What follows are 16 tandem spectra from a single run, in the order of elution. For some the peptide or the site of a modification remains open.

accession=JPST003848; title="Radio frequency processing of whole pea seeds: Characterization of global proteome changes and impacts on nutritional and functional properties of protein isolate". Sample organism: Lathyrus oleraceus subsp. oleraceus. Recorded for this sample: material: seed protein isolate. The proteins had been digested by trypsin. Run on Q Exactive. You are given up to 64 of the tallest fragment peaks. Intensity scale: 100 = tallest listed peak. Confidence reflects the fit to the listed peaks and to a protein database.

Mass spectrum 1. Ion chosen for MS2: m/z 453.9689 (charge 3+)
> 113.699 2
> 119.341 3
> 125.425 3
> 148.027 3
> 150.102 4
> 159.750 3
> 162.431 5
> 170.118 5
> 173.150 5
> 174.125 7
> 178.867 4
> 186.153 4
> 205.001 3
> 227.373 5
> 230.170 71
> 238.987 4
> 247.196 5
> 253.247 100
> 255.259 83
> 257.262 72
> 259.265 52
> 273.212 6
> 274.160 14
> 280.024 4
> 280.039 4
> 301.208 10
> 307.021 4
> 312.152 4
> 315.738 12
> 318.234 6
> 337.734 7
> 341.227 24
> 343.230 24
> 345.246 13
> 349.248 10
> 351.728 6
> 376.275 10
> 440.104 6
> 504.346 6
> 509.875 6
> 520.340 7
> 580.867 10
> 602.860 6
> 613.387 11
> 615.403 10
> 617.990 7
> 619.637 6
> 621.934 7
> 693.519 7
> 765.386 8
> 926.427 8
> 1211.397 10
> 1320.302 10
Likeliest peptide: unknown
Measured neutral mass: 1358.885 Da

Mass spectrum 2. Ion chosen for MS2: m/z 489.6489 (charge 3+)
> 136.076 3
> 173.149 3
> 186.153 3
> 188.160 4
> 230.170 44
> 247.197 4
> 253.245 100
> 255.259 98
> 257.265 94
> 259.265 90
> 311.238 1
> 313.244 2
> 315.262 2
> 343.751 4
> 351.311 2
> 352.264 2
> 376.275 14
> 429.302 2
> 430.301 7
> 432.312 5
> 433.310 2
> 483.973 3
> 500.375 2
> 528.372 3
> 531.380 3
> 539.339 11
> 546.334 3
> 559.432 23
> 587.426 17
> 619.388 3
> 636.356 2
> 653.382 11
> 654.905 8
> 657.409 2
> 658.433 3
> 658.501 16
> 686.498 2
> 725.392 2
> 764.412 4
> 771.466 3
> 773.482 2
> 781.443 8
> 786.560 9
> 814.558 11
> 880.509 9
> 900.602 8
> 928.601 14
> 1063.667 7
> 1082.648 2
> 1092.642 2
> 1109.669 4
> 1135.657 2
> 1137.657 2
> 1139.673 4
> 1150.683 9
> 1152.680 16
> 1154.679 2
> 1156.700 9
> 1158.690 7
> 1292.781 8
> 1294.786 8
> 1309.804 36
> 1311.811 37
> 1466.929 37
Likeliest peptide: (+229.16)-VK(+229.16)AGNYK(+229.16), unlikely, 30%
Measured neutral mass: 1465.925 Da
Explained peaks: 376.275: y1, 539.339: y2, 653.382: y3, 781.443: y5, 686.498: b2, 343.751: b2 2+, 814.558: b4, 928.601: b5, 546.334: b6 2+, 636.356: y3-NH3, 764.412: y5-NH3, 658.501: a2, 786.560: a4, 900.602: a5, 483.973: p-NH3 3+, 1466.929: p, 136.076: imm Y, 230.170: intact tag

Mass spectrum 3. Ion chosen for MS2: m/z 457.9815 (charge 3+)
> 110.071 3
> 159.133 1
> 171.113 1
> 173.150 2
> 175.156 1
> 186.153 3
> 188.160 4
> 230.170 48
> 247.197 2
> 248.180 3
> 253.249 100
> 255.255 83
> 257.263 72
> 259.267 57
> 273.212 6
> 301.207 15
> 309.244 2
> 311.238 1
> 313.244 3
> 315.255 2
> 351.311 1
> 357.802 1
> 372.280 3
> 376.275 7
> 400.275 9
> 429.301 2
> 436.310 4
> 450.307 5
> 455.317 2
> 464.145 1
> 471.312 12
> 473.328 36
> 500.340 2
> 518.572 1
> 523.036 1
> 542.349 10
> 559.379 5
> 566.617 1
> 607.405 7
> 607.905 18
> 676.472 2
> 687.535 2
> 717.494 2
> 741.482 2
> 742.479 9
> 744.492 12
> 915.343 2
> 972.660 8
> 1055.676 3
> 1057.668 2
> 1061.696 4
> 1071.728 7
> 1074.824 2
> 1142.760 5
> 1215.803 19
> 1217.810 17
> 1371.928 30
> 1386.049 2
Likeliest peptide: (+229.16)-AVAAK(+229.16)PK(+229.16), probable, 95%
Measured neutral mass: 1370.923 Da
Explained peaks: 376.275: y1, 473.328: y2, 972.660: y5, 1071.728: y6, 301.207: b1, 400.275: b2, 471.312: b3, 542.349: b4, 450.307: b5 2+, 455.317: y2-H2O, 273.212: a1, 372.280: a2, 1371.928: p, 230.170: intact tag

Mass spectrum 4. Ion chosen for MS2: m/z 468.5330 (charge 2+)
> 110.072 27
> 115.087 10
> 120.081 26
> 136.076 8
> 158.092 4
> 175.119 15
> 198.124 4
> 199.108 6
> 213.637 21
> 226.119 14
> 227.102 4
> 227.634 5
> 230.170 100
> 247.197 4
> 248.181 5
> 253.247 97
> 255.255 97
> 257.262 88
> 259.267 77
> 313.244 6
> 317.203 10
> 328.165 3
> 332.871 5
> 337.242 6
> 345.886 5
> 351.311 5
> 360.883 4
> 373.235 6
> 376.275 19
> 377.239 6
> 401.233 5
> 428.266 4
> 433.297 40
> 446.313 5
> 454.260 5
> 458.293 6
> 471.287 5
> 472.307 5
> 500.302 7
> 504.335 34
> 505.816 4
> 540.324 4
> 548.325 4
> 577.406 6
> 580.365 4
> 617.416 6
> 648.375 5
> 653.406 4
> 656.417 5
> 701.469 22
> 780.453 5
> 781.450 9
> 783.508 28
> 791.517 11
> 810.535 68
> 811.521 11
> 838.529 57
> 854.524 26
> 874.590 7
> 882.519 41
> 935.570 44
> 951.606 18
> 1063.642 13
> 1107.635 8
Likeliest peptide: unidentified
Measured neutral mass: 935.051 Da

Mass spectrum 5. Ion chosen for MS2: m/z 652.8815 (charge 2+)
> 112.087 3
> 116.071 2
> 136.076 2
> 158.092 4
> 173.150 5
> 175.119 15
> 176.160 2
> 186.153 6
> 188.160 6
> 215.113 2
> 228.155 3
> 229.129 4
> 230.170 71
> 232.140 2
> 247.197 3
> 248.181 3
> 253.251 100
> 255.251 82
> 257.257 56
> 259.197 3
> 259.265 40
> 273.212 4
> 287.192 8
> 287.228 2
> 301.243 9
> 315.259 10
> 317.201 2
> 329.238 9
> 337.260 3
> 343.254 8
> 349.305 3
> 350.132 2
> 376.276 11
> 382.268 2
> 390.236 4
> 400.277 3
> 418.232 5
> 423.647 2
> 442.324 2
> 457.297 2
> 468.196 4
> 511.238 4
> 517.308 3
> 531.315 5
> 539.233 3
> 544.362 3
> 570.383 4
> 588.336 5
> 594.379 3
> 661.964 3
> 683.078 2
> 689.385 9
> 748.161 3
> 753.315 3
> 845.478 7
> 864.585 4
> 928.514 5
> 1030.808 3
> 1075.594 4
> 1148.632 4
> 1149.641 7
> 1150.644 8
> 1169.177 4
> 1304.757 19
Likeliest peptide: (+229.16)-GMLGTVGTIAR, probable, 90%
Measured neutral mass: 1303.748 Da
Explained peaks: 175.119: y1, 517.308: y5, 287.192: b1, 418.232: b2, 531.315: b3, 588.336: b4, 689.385: b5, 845.478: b7, 158.092: y1-NH3, 229.129: y2-NH3, 928.514: b8-H2O, 259.197: a1, 390.236: a2, 1304.757: p, 112.087: imm R-NH3, 230.170: intact tag

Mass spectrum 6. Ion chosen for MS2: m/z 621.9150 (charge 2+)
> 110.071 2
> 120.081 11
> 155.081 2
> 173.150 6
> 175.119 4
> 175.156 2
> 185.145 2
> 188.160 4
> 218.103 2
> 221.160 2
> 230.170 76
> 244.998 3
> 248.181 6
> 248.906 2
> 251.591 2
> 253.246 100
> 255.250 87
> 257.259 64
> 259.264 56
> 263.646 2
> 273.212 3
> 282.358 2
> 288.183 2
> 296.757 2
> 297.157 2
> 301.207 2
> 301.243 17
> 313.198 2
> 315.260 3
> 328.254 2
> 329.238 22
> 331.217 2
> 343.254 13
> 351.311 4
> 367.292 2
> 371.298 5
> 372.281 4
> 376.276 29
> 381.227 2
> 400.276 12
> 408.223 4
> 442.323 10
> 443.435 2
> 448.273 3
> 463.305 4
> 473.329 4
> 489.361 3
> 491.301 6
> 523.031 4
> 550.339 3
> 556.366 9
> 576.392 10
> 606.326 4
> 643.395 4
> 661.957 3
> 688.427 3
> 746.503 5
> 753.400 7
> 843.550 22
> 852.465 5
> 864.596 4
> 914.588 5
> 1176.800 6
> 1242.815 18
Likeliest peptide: (+229.16)-VAPGISLK(+229.16), probable, 85%
Measured neutral mass: 1241.815 Da
Explained peaks: 376.276: y1, 489.361: y2, 576.392: y3, 746.503: y5, 843.550: y6, 914.588: y7, 329.238: b1, 400.276: b2, 301.243: a1, 372.281: a2, 1242.815: p, 230.170: intact tag
Probable co-eluting peptide: (+229.16)-IVNSQGNAVFDDK(+229.16) (3+, m/z 622.34): 442.323: b2, 491.301: y2, 556.366: b3, 606.326: y3, 643.395: b4, 753.400: y4, 852.465: y5

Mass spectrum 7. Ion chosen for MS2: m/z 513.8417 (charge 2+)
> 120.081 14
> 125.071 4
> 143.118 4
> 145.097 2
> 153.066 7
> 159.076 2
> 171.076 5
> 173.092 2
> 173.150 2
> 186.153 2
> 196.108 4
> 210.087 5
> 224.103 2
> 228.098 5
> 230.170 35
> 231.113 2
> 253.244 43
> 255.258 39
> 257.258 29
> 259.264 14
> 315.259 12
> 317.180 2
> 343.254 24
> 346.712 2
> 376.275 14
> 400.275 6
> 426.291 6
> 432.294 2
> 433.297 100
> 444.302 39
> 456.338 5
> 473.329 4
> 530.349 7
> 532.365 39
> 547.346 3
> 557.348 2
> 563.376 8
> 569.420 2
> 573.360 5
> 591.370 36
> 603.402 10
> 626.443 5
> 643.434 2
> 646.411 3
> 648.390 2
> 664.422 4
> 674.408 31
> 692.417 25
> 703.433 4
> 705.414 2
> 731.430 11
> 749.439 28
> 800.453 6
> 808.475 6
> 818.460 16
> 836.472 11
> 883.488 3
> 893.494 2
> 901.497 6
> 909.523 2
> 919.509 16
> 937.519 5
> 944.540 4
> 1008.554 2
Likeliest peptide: no reliable match
Measured neutral mass: 1025.669 Da
Several fragments fit a peptide of similar m/z: (+229.16)-ITFTGSTAVGK(+229.16) (3+, m/z 513.98): 376.275: y1, 433.297: y2, 444.302: b2, 532.365: y3, 591.370: b3, 603.402: y4, 692.417: b4, 749.439: b5, 836.472: b6, 937.519: b7, 1008.554: b8

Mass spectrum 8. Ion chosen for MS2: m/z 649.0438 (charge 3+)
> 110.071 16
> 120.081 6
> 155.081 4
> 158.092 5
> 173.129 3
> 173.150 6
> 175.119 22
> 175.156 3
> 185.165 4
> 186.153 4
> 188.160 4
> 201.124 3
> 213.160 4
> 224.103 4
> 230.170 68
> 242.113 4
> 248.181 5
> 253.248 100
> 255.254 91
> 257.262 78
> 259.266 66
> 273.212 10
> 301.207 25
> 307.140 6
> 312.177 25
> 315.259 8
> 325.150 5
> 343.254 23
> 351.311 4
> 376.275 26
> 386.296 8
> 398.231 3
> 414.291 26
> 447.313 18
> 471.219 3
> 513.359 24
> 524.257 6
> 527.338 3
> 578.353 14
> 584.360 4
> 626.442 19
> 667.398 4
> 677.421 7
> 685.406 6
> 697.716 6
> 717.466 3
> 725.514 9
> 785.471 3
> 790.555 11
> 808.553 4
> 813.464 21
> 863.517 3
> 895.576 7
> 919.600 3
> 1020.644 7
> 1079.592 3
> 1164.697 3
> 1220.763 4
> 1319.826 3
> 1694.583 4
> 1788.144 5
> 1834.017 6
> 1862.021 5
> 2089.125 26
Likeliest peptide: (+229.16)-IPSGTQPGSTLVMAK(+229.16), probable, 90%
Measured neutral mass: 1944.110 Da
Explained peaks: 376.275: y1, 447.313: y2, 578.353: y3, 677.421: y4, 343.254: b1, 527.338: b3, 584.360: b4, 685.406: b5, 813.464: b6, 667.398: b5-H2O, 315.259: a1, 785.471: a6, 230.170: intact tag

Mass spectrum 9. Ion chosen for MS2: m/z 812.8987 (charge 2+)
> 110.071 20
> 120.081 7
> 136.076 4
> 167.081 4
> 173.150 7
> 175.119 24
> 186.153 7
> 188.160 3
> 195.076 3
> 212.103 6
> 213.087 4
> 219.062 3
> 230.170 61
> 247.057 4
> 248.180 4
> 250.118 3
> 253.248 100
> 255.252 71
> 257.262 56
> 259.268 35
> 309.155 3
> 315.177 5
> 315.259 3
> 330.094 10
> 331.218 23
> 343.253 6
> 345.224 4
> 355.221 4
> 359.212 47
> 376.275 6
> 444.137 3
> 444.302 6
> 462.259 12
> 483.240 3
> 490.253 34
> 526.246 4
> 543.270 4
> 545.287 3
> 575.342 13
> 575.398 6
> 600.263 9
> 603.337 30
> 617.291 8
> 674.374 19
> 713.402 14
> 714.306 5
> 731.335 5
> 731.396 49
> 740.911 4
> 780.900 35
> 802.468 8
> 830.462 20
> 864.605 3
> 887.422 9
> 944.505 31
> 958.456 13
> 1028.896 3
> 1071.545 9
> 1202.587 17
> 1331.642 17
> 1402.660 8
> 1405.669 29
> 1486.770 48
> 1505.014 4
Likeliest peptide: [+229.1629]-EMLAGVNPC[+45.9877]M[+15.9949]IR, probable, 90%
Measured neutral mass: 1623.783 Da
Explained peaks: 175.119: y1, 359.212: b1, 490.253: b2, 603.337: b3, 674.374: b4, 731.396: b5, 830.462: b6, 944.505: b7, 617.291: y5-CH4SO, 731.335: y6-CH4SO, 887.422: y8-CH4SO, 958.456: y9-CH4SO, 1071.545: y10-CH4SO, 1202.587: y11-CH4SO, 331.218: a1, 462.259: a2, 575.342: a3, 802.468: a6, 780.900: p-CH4SO 2+, 230.170: intact tag

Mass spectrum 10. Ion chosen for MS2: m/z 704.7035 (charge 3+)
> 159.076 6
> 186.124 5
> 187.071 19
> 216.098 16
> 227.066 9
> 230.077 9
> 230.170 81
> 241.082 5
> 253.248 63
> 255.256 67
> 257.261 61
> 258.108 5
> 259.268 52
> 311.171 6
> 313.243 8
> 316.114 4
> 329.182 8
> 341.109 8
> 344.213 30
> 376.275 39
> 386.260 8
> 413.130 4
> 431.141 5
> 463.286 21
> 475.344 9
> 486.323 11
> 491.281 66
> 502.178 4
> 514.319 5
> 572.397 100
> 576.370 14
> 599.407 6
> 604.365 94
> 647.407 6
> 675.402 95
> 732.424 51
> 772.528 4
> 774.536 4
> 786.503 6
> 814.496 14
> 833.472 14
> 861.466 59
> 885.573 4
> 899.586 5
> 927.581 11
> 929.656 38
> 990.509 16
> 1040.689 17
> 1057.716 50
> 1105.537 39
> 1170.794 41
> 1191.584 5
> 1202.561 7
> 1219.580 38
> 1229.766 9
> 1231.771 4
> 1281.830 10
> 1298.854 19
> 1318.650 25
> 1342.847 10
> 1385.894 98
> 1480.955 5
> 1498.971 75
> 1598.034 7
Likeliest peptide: unidentified
Measured neutral mass: 2111.089 Da
Several fragments fit a peptide of similar m/z: (+229.16)-NFLAGEEDNVISQIQK(+229.16)PVK(+229.16) (4+, m/z 704.91): 376.275: y1, 475.344: y2, 491.281: b2, 572.397: y3, 604.365: b3, 675.402: b4, 732.424: b5, 861.466: b6, 929.656: y4, 990.509: b7, 1057.716: y5, 1105.537: b8, 1170.794: y6, 1219.580: b9, 1298.854: y7, 1318.650: b10, 1385.894: y8, 1498.971: y9, 1598.034: y10

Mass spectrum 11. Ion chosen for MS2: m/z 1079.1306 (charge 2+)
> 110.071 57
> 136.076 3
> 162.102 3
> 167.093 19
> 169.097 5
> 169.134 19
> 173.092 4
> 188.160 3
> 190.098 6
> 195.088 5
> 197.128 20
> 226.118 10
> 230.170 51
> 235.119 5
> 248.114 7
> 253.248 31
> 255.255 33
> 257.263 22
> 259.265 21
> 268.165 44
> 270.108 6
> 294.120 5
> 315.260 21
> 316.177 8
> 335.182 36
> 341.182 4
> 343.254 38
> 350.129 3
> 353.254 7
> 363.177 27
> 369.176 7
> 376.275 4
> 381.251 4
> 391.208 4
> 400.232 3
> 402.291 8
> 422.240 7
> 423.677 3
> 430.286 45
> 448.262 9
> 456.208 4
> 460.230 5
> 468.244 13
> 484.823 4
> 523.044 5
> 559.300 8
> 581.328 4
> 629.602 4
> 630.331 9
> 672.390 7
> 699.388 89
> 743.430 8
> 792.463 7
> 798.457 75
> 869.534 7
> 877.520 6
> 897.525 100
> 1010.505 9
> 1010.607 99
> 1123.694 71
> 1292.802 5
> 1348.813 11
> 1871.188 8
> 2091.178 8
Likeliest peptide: no reliable match
Measured neutral mass: 2156.247 Da

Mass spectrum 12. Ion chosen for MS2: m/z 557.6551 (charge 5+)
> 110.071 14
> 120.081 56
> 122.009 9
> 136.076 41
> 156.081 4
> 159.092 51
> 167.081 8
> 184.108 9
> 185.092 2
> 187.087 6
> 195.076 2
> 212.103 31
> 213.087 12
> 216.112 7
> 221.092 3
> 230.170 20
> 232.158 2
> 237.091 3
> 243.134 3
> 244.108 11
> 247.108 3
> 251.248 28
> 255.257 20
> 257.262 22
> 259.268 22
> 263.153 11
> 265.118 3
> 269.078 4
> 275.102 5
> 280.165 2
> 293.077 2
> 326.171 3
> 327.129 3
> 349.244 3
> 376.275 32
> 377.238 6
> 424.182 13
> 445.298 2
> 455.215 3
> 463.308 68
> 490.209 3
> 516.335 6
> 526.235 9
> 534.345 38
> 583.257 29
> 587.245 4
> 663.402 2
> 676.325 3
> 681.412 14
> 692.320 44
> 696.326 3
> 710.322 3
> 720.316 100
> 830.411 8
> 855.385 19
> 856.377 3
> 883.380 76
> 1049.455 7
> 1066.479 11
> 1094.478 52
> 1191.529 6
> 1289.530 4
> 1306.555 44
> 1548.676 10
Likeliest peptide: [+229.1629]-FC[+45.9877]GHYPNPDIEYGWC[+45.9877]FASK[+229.1629], probable, 90%
Measured neutral mass: 2783.239 Da
Explained peaks: 376.275: y1, 463.308: y2, 232.158: y2 2+, 534.345: y3, 681.412: y4, 830.411: y5, 377.238: b1, 526.235: b2, 583.257: b3, 720.316: b4, 883.380: b5, 1094.478: b7, 1191.529: b8, 1306.555: b9, 710.322: b10 2+, 1548.676: b11, 856.377: b12 2+, 445.298: y2-H2O, 516.335: y3-H2O, 663.402: y4-H2O, 1289.530: b9-NH3, 349.244: a1, 692.320: a4, 855.385: a5, 1066.479: a7, 184.108: int PN-CO, 185.092: int PD-CO, 212.103: int PN, 213.087: int PD, 216.112: int GW-CO, 221.092: int YG, 243.134: int IE, 244.108: int GW, 326.171: int PDI, 327.129: int NPD, 424.182: int PNPD, 455.215: int PDIE, 110.071: imm H, 120.081: imm F, 136.076: imm Y, 159.092: imm W, 230.170: intact tag

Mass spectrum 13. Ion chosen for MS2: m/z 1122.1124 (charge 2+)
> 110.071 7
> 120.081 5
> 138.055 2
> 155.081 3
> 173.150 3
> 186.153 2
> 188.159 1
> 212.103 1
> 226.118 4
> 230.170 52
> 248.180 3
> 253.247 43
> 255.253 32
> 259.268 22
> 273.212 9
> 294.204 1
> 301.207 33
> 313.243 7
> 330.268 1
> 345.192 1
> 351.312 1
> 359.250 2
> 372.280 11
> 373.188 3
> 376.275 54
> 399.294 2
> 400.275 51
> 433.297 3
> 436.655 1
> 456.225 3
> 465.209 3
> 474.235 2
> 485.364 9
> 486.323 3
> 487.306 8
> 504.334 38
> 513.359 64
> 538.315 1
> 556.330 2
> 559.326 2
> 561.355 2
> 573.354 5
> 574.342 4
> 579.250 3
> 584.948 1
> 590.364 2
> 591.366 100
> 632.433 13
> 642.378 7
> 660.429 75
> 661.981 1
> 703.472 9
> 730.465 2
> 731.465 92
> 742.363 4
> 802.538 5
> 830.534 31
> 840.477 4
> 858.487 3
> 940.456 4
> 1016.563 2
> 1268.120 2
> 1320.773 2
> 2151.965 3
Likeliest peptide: not identified
Measured neutral mass: 2242.210 Da

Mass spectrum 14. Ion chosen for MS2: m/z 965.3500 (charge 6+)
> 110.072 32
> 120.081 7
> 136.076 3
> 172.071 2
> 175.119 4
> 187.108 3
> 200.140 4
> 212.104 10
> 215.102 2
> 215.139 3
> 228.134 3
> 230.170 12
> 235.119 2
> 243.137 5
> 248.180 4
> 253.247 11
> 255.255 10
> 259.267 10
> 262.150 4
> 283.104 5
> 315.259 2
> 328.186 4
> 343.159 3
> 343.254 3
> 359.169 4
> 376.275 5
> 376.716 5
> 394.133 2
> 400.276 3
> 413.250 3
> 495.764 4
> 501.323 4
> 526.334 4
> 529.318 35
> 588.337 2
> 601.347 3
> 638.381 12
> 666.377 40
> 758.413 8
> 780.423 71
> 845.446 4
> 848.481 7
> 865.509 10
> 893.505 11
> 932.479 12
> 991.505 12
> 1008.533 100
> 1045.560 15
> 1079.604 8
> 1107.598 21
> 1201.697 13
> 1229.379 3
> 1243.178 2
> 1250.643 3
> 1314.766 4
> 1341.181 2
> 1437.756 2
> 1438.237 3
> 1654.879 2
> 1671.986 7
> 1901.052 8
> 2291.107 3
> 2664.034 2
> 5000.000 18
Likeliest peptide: no peptide assigned
Measured neutral mass: 5786.056 Da

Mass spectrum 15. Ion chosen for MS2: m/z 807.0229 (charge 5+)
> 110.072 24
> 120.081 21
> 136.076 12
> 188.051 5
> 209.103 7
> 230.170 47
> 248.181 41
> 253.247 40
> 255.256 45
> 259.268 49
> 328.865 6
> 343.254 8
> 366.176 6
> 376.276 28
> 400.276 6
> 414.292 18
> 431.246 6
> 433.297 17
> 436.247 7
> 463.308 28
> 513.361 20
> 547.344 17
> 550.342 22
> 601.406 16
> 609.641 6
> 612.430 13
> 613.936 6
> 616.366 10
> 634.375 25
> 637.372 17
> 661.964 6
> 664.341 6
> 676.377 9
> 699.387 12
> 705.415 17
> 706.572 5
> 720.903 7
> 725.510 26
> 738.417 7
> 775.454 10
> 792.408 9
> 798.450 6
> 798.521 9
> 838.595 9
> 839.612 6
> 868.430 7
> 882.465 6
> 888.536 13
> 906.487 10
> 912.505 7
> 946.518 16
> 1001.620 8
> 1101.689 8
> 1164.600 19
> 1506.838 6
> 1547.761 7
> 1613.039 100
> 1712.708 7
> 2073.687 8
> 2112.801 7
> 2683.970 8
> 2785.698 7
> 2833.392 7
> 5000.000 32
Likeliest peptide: unknown
Measured neutral mass: 4030.078 Da
Several fragments fit a peptide of similar m/z: (+229.16)-AIVVLLVNEGK(+229.16) (2+, m/z 807.03): 376.276: y1, 414.292: b2, 433.297: y2, 513.361: b3, 612.430: b4, 725.510: b5, 775.454: y5, 838.595: b6, 888.536: y6, 1001.620: y7

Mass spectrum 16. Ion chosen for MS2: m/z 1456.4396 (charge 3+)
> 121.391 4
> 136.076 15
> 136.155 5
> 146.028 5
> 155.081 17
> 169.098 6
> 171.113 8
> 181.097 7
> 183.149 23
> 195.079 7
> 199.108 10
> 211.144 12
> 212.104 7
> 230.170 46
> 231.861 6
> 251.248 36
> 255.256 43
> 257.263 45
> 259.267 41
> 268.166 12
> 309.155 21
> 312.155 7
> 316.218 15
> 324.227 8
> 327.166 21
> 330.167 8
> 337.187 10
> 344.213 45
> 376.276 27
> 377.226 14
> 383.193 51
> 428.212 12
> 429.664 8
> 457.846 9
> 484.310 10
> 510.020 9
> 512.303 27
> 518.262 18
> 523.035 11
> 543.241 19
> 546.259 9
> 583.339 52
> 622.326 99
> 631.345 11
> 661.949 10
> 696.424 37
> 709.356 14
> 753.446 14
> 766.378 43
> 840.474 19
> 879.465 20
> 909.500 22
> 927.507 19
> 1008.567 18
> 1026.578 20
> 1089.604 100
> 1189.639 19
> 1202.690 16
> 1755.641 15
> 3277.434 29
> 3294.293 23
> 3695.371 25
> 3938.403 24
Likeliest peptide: [+229.1629]-NPAALGSSVYFTAPGLDYIPTQTDLTIEIPILGSPC[+45.9877]K[+229.1629], probable, 90%
Measured neutral mass: 4366.297 Da
Explained peaks: 376.276: y1, 622.326: y3, 709.356: y4, 766.378: y5, 879.465: y6, 1089.604: y8, 1202.690: y9, 344.213: b1, 512.303: b3, 583.339: b4, 696.424: b5, 753.446: b6, 840.474: b7, 927.507: b8, 1026.578: b9, 1189.639: b10, 909.500: b8-H2O, 1008.567: b9-H2O, 316.218: a1, 484.310: a3, 155.081: int PG, 169.098: int PA, 171.113: int LG, 181.097: int PT-H2O, 183.149: int IP-CO, 199.108: int PT, 211.144: int IP, 268.166: int PGL, 309.155: int PTQ-H2O, 312.155: int TDL-H2O, 324.227: int IPI, 327.166: int PTQ, 330.167: int TDL, 383.193: int PGLD, 428.212: int PTQT, 543.241: int PTQTD, 546.259: int PGLDY, 136.076: imm Y, 230.170: intact tag